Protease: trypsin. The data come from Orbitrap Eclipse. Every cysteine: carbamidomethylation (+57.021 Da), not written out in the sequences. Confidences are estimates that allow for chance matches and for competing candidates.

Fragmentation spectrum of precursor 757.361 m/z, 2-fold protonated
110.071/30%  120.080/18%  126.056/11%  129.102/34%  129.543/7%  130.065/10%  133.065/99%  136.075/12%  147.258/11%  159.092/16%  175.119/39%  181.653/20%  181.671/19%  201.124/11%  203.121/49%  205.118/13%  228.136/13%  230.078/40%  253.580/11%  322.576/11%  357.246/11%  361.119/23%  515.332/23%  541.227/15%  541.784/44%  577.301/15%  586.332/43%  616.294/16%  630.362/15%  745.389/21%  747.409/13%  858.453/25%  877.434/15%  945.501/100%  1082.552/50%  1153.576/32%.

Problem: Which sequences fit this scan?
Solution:
1) DNMAHSLDDLVQR	near certain, 99%

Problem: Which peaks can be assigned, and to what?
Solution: 110.071 H immonium | 175.119 y1 | 201.124 internal SL | 228.136 internal VQ | 230.078 b2 | 361.119 b3 | 515.332 y4 | 541.784 y9^2+ | 577.301 y10^2+ | 630.362 y5 | 745.389 y6 | 858.453 y7 | 945.501 y8 | 1082.552 y9

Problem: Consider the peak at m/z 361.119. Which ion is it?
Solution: What appears at m/z 361.119 is b3, namely the first 3 residues (DNM), charge 1+.

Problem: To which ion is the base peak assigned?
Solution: The signal at m/z 945.501 corresponds to y8, namely the last 8 residues (SLDDLVQR), charge 1+.

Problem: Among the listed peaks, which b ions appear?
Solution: b2 and b3.

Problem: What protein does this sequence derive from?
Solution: Protein translocase subunit SecA 1 (secA1, P9WGP5), residues 188 to 200.